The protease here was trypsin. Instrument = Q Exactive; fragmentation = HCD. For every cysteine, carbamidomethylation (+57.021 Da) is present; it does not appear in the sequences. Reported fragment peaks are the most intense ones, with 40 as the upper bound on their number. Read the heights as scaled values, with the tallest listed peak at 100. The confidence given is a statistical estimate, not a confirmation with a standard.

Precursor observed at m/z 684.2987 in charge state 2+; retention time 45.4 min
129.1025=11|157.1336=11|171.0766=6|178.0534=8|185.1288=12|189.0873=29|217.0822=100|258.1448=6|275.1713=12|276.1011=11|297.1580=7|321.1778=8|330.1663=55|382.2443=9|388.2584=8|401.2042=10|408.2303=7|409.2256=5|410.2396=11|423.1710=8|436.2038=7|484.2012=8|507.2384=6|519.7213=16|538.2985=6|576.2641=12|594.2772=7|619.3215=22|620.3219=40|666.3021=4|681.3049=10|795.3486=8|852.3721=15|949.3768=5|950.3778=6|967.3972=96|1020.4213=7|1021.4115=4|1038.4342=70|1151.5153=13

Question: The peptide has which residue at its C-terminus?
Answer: K = lysine.

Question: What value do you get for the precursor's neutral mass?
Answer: Neutral mass = 2 × (m/z − 1.00728) = 1366.583 Da.

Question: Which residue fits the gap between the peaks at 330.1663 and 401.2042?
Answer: Between the peaks lies a gap of 71.0379, matching alanine (A), for which the residue mass is 71.0371.

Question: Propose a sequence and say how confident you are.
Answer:
1) SELAN(+0.98)GNSSADSSK - 99%

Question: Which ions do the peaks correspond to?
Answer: y3+ at 321.1778, y4+ at 436.2038, y5+ at 507.2384, y6+ at 594.2772, y7+ at 681.3049, y8+ at 795.3486, y9+ at 852.3721, y10+ at 967.3972, y10++ at 484.2012, y11+ at 1038.4342, y11++ at 519.7213, y12+ at 1151.5153, y12++ at 576.2641, b2+ at 217.0822, b3+ at 330.1663, b4+ at 401.2042, y1-H2O+ at 129.1025, y10-NH3+ at 950.3778, y11-H2O+ at 1020.4213, y11-NH3+ at 1021.4115, a2+ at 189.0873, LA-CO internal at 157.1336, LA internal at 185.1288

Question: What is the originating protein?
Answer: Nucleolar pre-ribosomal-associated protein 1 (URB1, P34241), residues 172 to 185.

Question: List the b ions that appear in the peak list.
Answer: b2, b3 and b4.

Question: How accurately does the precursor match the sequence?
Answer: The deviation from the calculated m/z of 684.2997 is -1.5 ppm.